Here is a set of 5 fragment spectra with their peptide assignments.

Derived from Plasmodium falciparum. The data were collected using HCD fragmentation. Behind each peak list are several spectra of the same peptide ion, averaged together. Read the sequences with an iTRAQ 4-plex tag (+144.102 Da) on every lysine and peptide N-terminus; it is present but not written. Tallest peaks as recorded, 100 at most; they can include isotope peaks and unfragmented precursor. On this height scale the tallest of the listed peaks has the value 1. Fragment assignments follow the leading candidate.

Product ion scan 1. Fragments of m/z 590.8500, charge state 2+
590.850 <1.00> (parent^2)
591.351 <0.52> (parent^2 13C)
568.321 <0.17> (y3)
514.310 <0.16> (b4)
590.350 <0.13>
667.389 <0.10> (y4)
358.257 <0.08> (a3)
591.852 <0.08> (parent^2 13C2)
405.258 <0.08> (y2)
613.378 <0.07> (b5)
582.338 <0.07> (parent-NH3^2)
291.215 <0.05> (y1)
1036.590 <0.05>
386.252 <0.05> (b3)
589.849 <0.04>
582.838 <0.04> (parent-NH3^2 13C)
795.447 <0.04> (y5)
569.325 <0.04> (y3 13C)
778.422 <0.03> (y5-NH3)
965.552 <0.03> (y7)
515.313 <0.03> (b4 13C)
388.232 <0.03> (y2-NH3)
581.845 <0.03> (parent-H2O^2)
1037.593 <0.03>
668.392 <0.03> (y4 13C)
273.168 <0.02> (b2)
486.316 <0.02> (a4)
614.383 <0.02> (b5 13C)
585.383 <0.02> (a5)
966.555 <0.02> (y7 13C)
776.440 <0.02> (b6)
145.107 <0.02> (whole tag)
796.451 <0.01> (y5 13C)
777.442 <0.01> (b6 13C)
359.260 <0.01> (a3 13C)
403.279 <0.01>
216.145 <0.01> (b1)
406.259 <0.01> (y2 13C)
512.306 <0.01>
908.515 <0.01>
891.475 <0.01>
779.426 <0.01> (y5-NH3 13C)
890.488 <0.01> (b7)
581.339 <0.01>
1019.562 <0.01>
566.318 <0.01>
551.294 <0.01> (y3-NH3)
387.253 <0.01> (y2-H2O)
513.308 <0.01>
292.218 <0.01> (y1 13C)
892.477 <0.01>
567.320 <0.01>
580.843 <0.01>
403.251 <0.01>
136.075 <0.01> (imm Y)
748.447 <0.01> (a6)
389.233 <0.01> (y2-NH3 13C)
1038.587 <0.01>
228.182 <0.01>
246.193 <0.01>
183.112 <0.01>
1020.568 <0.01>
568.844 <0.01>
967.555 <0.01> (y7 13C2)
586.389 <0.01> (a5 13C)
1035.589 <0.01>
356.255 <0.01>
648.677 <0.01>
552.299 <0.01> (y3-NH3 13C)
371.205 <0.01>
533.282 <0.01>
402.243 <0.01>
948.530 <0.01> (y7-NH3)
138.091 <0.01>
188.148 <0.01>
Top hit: AGLQVYNK (99%)
Calculated monoisotopic mass: 1179.6855 Da | Intensity explained: 88% | Stretches of unproven order: none

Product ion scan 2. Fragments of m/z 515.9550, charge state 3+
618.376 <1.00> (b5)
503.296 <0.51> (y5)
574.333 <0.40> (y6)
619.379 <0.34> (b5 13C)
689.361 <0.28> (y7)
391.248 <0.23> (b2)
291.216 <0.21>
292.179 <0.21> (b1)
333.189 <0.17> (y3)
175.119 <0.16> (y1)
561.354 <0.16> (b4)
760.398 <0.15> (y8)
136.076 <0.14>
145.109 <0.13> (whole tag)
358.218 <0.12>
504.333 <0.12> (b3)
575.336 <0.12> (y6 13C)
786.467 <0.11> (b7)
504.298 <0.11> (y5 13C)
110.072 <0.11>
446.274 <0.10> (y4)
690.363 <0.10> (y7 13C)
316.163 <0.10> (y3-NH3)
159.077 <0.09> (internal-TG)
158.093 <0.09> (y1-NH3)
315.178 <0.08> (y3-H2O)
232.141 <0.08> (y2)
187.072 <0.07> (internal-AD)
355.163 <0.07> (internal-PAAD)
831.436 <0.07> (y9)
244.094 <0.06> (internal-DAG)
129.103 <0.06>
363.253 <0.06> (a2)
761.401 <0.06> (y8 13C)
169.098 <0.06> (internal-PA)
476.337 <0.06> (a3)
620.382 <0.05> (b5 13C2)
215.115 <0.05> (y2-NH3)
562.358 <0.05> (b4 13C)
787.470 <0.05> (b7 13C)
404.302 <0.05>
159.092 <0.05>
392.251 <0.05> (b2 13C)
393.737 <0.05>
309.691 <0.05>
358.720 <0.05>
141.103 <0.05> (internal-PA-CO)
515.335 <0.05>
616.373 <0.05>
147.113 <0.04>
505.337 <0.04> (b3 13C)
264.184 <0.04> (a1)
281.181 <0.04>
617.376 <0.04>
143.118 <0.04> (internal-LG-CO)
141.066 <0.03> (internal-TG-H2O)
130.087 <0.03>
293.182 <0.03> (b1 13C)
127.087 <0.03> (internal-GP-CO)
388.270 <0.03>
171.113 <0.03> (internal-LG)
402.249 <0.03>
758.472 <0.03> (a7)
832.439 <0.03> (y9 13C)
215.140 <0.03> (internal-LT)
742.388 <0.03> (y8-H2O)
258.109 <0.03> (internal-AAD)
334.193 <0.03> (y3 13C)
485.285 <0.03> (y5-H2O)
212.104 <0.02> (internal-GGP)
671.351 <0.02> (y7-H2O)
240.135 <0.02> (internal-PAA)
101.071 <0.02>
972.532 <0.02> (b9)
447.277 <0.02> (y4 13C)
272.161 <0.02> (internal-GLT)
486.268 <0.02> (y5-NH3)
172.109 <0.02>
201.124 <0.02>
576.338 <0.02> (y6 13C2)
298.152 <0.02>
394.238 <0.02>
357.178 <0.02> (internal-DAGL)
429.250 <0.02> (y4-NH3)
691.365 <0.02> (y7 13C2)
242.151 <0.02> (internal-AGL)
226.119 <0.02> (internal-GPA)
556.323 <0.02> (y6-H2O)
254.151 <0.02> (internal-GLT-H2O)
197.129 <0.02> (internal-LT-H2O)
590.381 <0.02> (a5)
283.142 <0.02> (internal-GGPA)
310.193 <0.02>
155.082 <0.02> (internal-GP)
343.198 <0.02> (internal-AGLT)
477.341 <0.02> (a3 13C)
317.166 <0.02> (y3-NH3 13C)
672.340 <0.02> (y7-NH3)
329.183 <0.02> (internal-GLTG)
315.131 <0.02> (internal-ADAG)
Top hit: FVLGGPAADAGLTGR (99%)
Calculated monoisotopic mass: 1544.8433 Da | Intensity explained: 83% | Stretches of unproven order: none

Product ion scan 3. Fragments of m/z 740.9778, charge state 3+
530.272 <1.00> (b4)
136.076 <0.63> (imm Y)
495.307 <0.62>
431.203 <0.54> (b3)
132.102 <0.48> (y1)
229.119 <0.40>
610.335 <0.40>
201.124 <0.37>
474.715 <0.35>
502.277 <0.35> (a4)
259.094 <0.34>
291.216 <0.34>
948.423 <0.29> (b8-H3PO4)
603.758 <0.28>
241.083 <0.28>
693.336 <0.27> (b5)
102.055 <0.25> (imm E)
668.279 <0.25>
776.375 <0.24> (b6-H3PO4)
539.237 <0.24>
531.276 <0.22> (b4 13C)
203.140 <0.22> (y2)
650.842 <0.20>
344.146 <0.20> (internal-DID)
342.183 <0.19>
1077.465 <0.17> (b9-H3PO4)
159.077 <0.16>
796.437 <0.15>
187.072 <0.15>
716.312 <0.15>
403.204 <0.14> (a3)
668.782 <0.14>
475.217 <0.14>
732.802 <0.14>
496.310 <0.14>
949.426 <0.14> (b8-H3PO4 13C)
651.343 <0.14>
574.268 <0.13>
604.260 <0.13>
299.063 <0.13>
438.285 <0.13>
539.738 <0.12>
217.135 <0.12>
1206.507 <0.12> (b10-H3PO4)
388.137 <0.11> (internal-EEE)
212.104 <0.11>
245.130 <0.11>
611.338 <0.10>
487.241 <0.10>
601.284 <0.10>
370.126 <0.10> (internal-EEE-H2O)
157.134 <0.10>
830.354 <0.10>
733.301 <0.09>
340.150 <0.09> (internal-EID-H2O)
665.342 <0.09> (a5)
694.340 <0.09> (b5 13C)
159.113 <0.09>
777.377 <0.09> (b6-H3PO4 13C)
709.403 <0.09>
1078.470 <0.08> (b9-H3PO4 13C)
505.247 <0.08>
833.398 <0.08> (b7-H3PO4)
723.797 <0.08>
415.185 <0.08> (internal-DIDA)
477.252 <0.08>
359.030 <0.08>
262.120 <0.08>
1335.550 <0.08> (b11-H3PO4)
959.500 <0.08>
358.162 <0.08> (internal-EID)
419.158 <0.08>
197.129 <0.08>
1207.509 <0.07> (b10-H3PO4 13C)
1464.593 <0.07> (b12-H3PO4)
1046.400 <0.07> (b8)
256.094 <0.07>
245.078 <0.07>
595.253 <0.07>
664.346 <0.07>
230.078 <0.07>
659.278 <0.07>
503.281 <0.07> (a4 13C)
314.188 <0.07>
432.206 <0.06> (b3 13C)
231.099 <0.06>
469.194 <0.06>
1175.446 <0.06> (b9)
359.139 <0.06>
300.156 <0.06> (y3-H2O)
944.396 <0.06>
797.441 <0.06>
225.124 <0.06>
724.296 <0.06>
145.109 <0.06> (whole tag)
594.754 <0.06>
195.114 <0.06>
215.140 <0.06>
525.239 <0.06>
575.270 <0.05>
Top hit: DGNVYT[Phospho]GDEEEEIDIDAI (99%)
Calculated monoisotopic mass: 2219.9117 Da | Intensity explained: 43% | Stretches of unproven order: D1-N3, T6-D8, E10-D16

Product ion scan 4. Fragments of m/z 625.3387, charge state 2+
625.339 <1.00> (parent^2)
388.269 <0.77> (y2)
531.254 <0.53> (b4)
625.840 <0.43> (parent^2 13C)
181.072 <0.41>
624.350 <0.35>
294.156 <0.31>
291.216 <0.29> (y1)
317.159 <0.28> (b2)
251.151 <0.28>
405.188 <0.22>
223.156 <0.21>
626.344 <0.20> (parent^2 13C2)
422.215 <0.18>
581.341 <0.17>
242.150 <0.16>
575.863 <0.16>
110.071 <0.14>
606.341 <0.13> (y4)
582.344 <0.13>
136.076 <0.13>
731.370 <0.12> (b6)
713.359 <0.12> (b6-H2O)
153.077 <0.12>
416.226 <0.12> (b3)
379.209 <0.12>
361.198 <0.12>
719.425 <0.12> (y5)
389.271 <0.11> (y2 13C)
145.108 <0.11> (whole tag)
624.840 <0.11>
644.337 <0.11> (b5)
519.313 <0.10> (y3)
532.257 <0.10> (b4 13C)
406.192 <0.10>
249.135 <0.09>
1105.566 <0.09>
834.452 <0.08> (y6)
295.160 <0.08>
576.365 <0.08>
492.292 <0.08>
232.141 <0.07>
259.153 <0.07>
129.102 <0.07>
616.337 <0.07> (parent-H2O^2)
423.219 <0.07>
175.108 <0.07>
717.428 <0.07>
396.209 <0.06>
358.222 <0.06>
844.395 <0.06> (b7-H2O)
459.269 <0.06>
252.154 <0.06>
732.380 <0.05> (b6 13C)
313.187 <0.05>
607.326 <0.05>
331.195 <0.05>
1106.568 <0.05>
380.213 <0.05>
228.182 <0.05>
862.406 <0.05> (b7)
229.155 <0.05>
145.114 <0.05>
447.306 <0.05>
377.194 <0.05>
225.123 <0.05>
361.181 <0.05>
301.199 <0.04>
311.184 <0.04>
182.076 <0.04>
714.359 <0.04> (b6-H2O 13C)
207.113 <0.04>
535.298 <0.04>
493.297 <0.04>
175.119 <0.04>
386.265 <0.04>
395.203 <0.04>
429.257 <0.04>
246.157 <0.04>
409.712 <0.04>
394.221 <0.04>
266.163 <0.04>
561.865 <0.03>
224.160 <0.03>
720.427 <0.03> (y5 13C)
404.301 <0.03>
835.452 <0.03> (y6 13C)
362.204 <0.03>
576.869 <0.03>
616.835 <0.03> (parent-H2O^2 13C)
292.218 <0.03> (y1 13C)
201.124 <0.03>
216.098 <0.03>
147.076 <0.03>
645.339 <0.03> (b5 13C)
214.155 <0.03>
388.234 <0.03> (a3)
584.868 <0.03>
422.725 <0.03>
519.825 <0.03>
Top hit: GDVDISMPK (99%)
Calculated monoisotopic mass: 1248.6628 Da | Intensity explained: 46% | Stretches of unproven order: G1-D2

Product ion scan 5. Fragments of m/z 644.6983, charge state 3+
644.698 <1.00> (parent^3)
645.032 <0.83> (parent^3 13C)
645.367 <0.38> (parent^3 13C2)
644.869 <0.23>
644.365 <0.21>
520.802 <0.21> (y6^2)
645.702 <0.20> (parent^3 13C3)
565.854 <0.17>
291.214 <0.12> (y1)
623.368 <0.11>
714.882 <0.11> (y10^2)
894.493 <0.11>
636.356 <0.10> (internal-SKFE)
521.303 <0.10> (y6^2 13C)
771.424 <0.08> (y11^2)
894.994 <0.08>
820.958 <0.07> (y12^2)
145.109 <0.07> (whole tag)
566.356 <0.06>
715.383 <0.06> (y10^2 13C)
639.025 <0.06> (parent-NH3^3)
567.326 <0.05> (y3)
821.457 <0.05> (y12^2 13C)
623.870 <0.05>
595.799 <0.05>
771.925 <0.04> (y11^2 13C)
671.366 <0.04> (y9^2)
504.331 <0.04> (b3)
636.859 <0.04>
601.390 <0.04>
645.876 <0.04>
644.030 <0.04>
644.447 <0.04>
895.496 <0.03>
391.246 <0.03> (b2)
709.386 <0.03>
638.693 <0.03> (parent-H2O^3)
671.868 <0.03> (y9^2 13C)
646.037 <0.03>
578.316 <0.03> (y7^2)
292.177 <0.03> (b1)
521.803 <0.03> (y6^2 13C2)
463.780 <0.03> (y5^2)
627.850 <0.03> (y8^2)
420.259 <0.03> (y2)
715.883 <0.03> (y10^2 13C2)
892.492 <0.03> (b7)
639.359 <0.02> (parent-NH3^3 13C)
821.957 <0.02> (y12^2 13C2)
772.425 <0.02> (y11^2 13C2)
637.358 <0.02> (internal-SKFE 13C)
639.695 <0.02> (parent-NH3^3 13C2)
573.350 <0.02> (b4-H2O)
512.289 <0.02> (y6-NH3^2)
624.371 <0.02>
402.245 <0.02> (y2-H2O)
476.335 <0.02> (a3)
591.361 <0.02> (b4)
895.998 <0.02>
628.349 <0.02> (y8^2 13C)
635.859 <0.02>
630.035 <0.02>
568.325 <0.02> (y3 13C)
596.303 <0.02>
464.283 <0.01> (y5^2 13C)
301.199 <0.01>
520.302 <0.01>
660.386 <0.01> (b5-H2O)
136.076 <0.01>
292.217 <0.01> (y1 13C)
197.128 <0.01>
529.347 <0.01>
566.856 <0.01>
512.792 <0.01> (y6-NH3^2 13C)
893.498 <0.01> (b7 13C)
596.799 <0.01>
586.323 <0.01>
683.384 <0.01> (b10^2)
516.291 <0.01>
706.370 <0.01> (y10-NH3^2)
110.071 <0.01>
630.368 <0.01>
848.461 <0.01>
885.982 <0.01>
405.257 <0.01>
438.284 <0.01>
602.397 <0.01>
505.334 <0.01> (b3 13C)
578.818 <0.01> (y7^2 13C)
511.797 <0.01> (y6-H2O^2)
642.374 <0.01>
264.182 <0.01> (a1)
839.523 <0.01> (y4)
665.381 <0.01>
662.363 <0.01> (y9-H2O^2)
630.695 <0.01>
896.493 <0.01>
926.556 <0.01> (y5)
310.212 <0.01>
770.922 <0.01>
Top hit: FVISSVDNSKFEK (99%)
Calculated monoisotopic mass: 1931.0729 Da | Intensity explained: 72% | Stretches of unproven order: none